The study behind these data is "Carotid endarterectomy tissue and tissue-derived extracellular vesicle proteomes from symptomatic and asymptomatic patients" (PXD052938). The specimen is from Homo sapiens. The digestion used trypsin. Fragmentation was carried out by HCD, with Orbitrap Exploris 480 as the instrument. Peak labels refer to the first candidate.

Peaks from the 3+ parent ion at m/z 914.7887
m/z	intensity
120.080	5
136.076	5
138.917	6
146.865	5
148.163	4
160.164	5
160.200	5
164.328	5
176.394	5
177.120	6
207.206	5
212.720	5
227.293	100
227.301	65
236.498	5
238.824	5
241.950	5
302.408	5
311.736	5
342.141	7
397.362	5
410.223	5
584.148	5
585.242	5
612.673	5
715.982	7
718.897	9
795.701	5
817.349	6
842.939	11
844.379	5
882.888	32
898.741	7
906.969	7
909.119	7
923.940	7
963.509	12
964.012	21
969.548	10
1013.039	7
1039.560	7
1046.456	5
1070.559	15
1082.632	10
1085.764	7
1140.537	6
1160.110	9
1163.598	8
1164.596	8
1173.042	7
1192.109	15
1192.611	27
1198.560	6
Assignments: y9 969.548, y10 1082.632, y13(2+) 718.897, y15(2+) 842.939, y16(2+) 906.969, y17(2+) 963.509, y18(2+) 1013.039, y19(2+) 1070.559, y20(2+) 1163.598, y21(2+) 1192.109, b9 817.349, y21-64(2+) 1160.110, b5-18 342.141, b7-18 585.242, precursor-17(3+) 909.119, y17(2+) 13C 964.012, y21(2+) 13C 1192.611
Proposed sequence: GSGSAGWDVIQM[Oxidation]TPQEIAVNLRPGDK
P(correct): 0.90
Next best: -
Mods: oxidation on M12
Molecular formula: C117H188N34O40S
Mass error: -0.0 ppm
Bond coverage: 10 of 25
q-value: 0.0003
Protein match: Integrin beta-5 (ITGB5, P18084)
Protein positions: 98-123
Order not fixed by the main ion series: G1-A5, M12-T13, P14-E16, A18-K26